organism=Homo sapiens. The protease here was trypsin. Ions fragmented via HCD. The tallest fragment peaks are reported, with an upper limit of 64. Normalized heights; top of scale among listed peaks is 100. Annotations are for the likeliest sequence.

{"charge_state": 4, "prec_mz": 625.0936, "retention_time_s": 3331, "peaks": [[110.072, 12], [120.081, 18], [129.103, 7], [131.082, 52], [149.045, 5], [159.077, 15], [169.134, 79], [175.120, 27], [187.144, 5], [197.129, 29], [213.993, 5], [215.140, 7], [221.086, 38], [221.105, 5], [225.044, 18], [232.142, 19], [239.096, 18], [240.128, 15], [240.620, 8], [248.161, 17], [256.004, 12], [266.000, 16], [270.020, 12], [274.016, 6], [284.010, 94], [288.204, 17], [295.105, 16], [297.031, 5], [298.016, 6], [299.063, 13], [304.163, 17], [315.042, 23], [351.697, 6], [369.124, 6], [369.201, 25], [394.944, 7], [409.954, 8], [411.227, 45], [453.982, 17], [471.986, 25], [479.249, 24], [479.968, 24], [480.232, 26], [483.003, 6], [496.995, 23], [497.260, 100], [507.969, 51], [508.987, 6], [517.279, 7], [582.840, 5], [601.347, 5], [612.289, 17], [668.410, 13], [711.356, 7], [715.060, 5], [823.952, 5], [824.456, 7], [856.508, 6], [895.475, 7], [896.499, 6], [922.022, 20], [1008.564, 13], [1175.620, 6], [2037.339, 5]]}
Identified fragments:
175.120,y1
232.142,y2
369.201,y3
497.260,y4
612.289,y5
711.356,y6
895.475,y8
1008.564,y9
582.840,y10(2+)
715.060,y19(3+)
159.077,b2
479.249,y4-H2O
480.232,y4-NH3
240.620,y4-NH3(2+)
131.082,a2
601.347,int. PVFTR
110.072,immonium H
120.081,immonium F
Interpretation: SAPVFTRALAFGDRIALVDQHGR
Estimated confidence: very high, 99%
PTMs: none
Precursor error: +4.1 ppm
Bonds covered: 11 of 22
Measured neutral mass: 2496.345 Da
Order taken from the database: S1-A2, P3-V4, F5-D13, A16-L17